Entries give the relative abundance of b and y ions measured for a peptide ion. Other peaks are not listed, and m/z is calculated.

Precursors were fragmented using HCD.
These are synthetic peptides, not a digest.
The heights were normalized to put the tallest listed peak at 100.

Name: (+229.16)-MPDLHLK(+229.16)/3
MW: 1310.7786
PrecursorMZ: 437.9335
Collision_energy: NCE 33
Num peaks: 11
313.713 50 y3++
361.211 26 b1
370.255 19 y4++
376.276 61 y1
412.220 9 b5++
476.295 6 y6++
489.360 100 y2
573.290 93 b3
626.419 8 y3
686.374 38 b4
823.433 1 b5

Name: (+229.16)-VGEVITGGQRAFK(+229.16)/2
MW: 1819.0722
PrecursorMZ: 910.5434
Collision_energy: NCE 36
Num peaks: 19
329.239 65 b1
376.276 82 y1
386.260 29 b2
515.303 100 b3
594.381 19 y3
614.371 74 b4
653.396 19 y10++
722.909 18 b12++
727.455 40 b5
746.428 14 y12++
828.503 18 b6
942.546 13 b8
992.584 36 y7
1093.632 59 y8
1206.716 61 y9
1305.784 43 y10
1434.827 11 y11
1444.811 15 b12
1491.848 87 y12

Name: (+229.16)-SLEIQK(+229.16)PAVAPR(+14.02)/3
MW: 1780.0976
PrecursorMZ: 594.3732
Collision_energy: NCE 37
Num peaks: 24
189.135 43 y1
286.187 13 y2
312.695 1 y6++
317.202 21 b1
357.224 12 y3
430.286 15 b2
456.293 5 y4
491.324 14 y7++
527.330 7 y5
555.353 14 y8++
559.329 50 b3
579.368 100 b6++
611.895 27 y9++
624.383 80 y6
627.895 3 b7++
663.413 44 b8++
672.413 19 b4
676.417 14 y10++
712.948 45 b9++
732.959 12 y11++
748.466 46 b10++
800.472 17 b5
981.641 4 y7
1109.699 2 y8

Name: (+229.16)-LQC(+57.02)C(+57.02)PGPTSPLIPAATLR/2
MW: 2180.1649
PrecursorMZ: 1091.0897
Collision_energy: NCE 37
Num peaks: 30
175.119 33 y1
288.203 8 y2
343.254 67 b1
389.251 8 y3
460.288 8 y4
471.313 61 b2
531.325 4 y5
628.378 100 y6
631.344 39 b3
695.906 3 y14++
741.462 12 y7
775.922 1 y15++
791.374 55 b4
854.546 2 y8
888.427 3 b5
945.448 25 b6
951.599 29 y9
1038.631 11 y10
1042.501 1 b7
1139.678 3 y11
1143.549 8 b8
1230.581 12 b9
1236.731 15 y12
1293.753 11 y13
1327.634 1 b10
1390.805 48 y14
1440.718 9 b11
1550.836 8 y15
1553.802 8 b12
1710.867 4 y16

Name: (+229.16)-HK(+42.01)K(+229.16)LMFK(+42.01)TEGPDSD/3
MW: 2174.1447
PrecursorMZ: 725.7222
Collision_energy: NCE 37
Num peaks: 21
134.045 9 y1
221.077 24 y2
336.104 3 y3
367.229 14 b1
433.157 25 y4
447.800 22 b3++
490.178 22 y5
504.342 39 b4++
537.335 9 b2
569.862 77 b5++
619.221 2 y6
643.396 62 b6++
728.449 100 b7++
778.973 36 b8++
843.494 46 b9++
872.005 45 b10++
894.593 3 b3
978.045 13 b12++
1007.677 3 b4
1138.717 3 b5
1285.786 3 b6